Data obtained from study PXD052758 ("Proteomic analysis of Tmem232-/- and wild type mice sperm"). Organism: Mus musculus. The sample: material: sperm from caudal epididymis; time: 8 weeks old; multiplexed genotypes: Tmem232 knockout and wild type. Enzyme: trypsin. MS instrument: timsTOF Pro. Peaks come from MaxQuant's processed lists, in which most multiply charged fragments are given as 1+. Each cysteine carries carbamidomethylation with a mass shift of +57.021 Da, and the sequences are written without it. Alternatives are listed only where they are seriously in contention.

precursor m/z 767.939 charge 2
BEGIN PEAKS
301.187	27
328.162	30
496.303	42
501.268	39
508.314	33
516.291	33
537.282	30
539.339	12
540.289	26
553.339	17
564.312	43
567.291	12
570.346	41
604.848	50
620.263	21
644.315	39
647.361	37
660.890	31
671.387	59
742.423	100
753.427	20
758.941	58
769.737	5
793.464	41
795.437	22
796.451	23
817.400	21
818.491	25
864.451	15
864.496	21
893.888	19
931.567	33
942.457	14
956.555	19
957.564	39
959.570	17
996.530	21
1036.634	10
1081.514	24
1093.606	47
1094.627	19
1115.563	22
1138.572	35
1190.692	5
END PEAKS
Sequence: SGAIIHTIALGPSAAR
Confidence in the match: strong
PTMs: none; Molecular formula: C67H115N21O20; Backbone bonds with an ion: 4 of 15; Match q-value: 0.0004; Observed mass: 1533.863 Da
Assignments:
y6-H2O	540.289
y7	671.387
y8	742.423
prec-H2O²⁺	758.941
b8	793.464
b9	864.496
y10	956.555
b10-H2O	959.570
y11	1093.606